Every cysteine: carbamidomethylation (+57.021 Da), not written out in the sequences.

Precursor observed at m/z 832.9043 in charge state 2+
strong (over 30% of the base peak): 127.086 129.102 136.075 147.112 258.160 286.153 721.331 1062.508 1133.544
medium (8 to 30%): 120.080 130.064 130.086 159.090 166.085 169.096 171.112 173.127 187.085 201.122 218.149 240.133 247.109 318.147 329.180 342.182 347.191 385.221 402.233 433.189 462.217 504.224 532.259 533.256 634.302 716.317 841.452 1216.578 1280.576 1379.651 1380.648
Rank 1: VWVM[+15.9949]APMISTADEAK
Certainty: high, 99%
Modifications: oxidation on M4
Chemical formula: C73H117N17O23S2
Calculated mass: 1663.7950 Da
Precursor error: -0.6 ppm
Cleavages seen: 11 of 14
Observed mass: 1663.794 Da
Order taken from the database: V1-W2, P6-I8
Peaks accounted for: y(1) 147.11, y(2) 218.15, y(3) 347.19, y(4) 462.22, y(5) 533.26, y(6) 634.30, y(7) 721.33, y(10) 1062.51, y(11) 1133.54, y(12) 1280.58, y(13) 1379.65, b(2) 286.15, b(3) 385.22, b(4) 532.26, y(1)-18 129.10, y(1)-17 130.09, y(2)-17 201.12, y(3)-18 329.18, y(12)-64 1216.58, a(2) 258.16, int. AP 169.10, int. VM[+15.9949] 247.11, int. VM[+15.9949]A 318.15, int. PMI 342.18, int. WVM[+15.9949] 433.19, int. WVM[+15.9949]A 504.22, imm. W 159.09, y(13) M+1 1380.65

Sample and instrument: The sample: organism: Homo sapiens; material: dental calculus (archaeological). The sample was digested using trypsin. Precursors were fragmented using HCD; instrument: Q Exactive Plus.